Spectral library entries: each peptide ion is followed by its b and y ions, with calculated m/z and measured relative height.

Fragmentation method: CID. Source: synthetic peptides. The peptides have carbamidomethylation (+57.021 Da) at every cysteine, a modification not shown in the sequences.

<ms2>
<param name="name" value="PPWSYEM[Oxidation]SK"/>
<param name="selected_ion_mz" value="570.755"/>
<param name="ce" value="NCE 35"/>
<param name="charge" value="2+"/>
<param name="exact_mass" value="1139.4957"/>
<Mz>195.113 234.145 255.615 381.180 468.224 473.702 510.223 522.229 631.287 673.286 760.318 907.365 946.398 994.398 1043.450</Mz>
<rel_int>30 40 10 160 30 90 50 999 50 130 559 70 280 110 280</rel_int>
<label>"b2" "y2" "y4(2+)" "y3" "b4" "y7(2+)" "y4" "y8(2+)" "b5" "y5" "y6" "b7" "y7" "b8" "y8"</label>
</ms2>

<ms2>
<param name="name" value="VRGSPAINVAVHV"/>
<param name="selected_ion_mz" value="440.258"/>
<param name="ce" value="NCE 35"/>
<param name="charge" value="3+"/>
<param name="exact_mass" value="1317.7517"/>
<Mz>249.145 255.145 256.177 262.663 284.664 313.198 319.685 341.206 354.214 376.227 398.227 400.230 411.745 425.251 447.761 460.272 483.280 524.319 532.814 568.320 601.344 638.362 681.404 751.446 795.447</Mz>
<rel_int>20 80 20 40 90 20 250 539 330 120 370 20 20 999 400 30 290 250 60 320 400 370 190 10 100</rel_int>
<label>"b5(2+)" "y2" "b2" "y5(2+)" "b6(2+)" "b3" "y6(2+)" "b7(2+)" "y3" "y7(2+)" "b8(2+)" "b4" "y8(2+)" "y4" "b9(2+)" "y9(2+)" "b10(2+)" "y5" "b11(2+)" "b6" "b12(2+)" "y6" "b7" "y7" "b8"</label>
</ms2>

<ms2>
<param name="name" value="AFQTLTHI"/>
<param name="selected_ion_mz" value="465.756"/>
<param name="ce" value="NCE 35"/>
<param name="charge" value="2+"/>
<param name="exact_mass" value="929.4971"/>
<Mz>132.102 219.113 242.150 269.161 347.171 356.703 370.208 400.208 430.237 448.219 483.293 561.303 584.340 662.351 712.399 799.410</Mz>
<rel_int>10 480 20 220 779 889 619 280 200 539 310 260 999 90 959 310</rel_int>
<label>"y1" "b2" "y4(2+)" "y2" "b3" "y6(2+)" "y3" "b7(2+)" "y7(2+)" "b4" "y4" "b5" "y5" "b6" "y6" "b7"</label>
</ms2>

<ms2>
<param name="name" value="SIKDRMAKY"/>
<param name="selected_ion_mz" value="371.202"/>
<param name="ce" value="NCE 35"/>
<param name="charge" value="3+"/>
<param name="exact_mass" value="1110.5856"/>
<Mz>165.113 182.081 201.123 300.677 334.681 392.195 444.245 456.242 465.763 512.254 668.355</Mz>
<rel_int>20 60 60 20 60 70 30 999 140 40 10</rel_int>
<label>"b3(2+)" "y1" "b2" "b5(2+)" "y5(2+)" "y6(2+)" "b4" "y7(2+)" "b8(2+)" "y4" "y5"</label>
</ms2>

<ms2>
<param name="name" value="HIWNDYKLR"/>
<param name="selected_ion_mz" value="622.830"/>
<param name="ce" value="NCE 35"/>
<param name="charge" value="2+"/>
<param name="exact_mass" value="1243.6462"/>
<Mz>251.150 276.140 288.203 290.184 347.698 415.185 416.298 437.230 535.775 551.273 554.301 579.361 666.299 694.388 808.431 829.363 957.458 994.510 1070.542 1107.595</Mz>
<rel_int>250 10 20 50 10 10 20 40 70 60 220 300 120 50 150 20 30 999 20 90</rel_int>
<label>"b2" "b4(2+)" "y2" "y4(2+)" "y5(2+)" "b6(2+)" "y3" "b3" "b8(2+)" "b4" "y8(2+)" "y4" "b5" "y5" "y6" "b6" "b7" "y7" "b8" "y8"</label>
</ms2>

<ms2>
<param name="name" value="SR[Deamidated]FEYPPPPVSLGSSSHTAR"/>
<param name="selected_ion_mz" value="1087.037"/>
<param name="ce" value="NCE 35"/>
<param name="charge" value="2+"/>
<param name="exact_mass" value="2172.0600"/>
<Mz>392.193 521.235 571.295 648.339 658.327 684.299 696.865 745.359 781.352 802.380 826.923 891.444 915.464 964.979 1002.496 1043.521 1072.510 1171.578 1198.617 1295.670 1371.694 1392.723 1489.776 1652.839 1998.956</Mz>
<rel_int>10 20 10 200 20 50 70 999 10 80 110 10 30 140 70 10 10 20 40 110 10 190 739 20 10</rel_int>
<label>"b3" "b4" "y5" "y13(2+)" "y6" "b5" "y14(2+)" "y7" "b6" "y8" "y16(2+)" "y17(2+)" "y9" "y18(2+)" "y10" "y19(2+)" "b9" "b10" "y12" "y13" "b12" "y14" "y15" "y16" "b19"</label>
</ms2>

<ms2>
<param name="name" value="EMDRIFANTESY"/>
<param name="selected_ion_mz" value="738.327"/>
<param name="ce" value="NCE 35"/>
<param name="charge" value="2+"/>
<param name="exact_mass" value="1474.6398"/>
<Mz>261.090 269.113 376.117 398.156 432.208 489.229 499.203 532.218 539.753 604.274 613.246 645.302 647.790 673.806 684.284 792.371 831.352 863.408 944.436 977.451 1078.499 1100.537 1207.541 1215.564 1294.573</Mz>
<rel_int>11 579 11 136 79 23 329 79 170 284 295 386 999 11 568 885 295 590 45 704 363 11 863 23 102</rel_int>
<label>"b2" "y2" "b3" "y3" "b7(2+)" "b8(2+)" "y4" "b4" "b9(2+)" "b10(2+)" "y5" "b5" "b11(2+)" "y11(2+)" "y6" "b6" "y7" "b7" "y8" "b8" "b9" "y9" "b10" "y10" "b11"</label>
</ms2>